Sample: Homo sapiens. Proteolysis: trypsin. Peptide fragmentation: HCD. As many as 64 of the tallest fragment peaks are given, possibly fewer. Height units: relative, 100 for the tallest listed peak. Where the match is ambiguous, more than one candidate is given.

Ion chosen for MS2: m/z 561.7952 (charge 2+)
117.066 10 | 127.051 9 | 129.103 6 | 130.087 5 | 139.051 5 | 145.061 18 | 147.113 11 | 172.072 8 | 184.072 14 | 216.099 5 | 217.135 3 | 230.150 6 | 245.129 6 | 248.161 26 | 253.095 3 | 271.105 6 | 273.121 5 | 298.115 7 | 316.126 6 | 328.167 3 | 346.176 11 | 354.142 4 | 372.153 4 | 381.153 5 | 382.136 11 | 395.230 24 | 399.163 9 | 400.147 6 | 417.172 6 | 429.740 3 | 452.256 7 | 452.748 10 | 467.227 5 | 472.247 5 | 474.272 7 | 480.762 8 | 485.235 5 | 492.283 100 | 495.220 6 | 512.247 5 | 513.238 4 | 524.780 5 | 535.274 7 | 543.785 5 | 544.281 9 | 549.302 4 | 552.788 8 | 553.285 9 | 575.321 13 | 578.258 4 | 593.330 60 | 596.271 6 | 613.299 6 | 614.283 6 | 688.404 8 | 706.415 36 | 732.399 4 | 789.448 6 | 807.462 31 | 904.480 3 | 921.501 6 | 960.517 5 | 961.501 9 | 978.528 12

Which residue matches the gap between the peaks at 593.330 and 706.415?
Difference 113.085, in line with leucine or isoleucine (L/I) (residue mass 113.084).

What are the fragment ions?
ion	m/z
y1 +K	147.11
y2 +T	248.16
y3 +F	395.23
y4 +P	492.28
y5 +T	593.33
y6 +L	706.42
y7 +T	807.46
y8 +N	921.50
y9 +G	978.53
b2 +GS	145.06
b4 +GN	316.13
b5 +T	417.17
y1-H2O	129.10
y1-NH3	130.09
y2-H2O	230.15
y4-H2O	474.27
y5-H2O	575.32
y6-H2O	688.40
y7-H2O	789.45
y8-NH3	904.48
y8-H2O^2	452.26
y8-NH3^2	452.75
y9-H2O	960.52
y9-NH3	961.50
y9-H2O^2	480.76
b2-H2O	127.05
b3-H2O	184.07
b4-H2O	298.12
b5-H2O	399.16
b5-NH3	400.15
b6-H2O	512.25
b7-H2O	613.30
b7-NH3	614.28
a2	117.07
precursor-H2O^2	552.79
precursor-NH3^2	553.29
int(GN)	172.07
int(NT)	216.10
int(PF-CO)	217.14
int(PF)	245.13
int(GNT)	273.12
int(TPF-H2O)	328.17
int(TPF)	346.18

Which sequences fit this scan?
1) GSGNTLTPFTK | very high, 99%